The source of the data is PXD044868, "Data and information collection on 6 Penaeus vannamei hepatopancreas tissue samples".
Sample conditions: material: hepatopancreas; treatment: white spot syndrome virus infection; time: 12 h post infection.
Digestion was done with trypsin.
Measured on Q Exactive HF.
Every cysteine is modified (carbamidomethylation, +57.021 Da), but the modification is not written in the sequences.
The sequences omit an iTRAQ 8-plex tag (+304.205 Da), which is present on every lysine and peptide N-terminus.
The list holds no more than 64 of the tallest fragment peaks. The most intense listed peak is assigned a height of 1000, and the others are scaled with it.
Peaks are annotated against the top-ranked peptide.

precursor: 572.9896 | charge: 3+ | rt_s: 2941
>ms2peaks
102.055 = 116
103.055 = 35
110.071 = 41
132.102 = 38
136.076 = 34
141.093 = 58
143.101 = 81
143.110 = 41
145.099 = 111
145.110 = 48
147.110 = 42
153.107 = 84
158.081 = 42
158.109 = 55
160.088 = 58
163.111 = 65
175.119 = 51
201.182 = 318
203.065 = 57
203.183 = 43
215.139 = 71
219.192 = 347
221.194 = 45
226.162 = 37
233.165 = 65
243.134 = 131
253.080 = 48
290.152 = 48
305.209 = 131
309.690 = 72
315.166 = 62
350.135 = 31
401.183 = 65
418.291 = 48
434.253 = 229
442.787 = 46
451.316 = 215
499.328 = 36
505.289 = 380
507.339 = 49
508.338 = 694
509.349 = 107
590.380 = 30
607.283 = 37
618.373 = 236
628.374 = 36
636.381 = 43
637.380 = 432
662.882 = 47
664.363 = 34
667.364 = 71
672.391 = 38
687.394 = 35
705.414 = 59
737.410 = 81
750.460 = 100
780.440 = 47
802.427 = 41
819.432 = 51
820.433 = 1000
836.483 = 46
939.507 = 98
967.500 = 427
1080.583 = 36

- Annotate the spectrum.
  imm(E) at 102.055; internal-SD at 203.065; internal-LE-28 at 215.139; y_1^2+ at 226.162; internal-LE at 243.134; intact tag at 305.209; internal-SDF at 350.135; b_1 at 434.253; y_1 at 451.316; b_2 at 505.289; y_2 at 508.338; a_3 at 590.380; b_3 at 618.373; y_3 at 637.380; b_4-18 at 687.394; y_4 at 750.460; b_5-18 at 802.427; b_5 at 820.433; a_6 at 939.507; b_6 at 967.500; b_7 at 1080.583

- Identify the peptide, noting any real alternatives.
  EALSDFLEGK
Reliability: 0.99
Competing matches: none found

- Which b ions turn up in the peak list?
  b1, b2, b3, b5, b6 and b7.

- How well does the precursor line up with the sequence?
  -5.0 ppm, based on a calculated m/z of 572.9925.

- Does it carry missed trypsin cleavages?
  Missed cleavages: none.

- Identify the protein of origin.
  Protein disulfide-isomerase (C7M84_022855, A0A423U5I3), residues 494 to 503.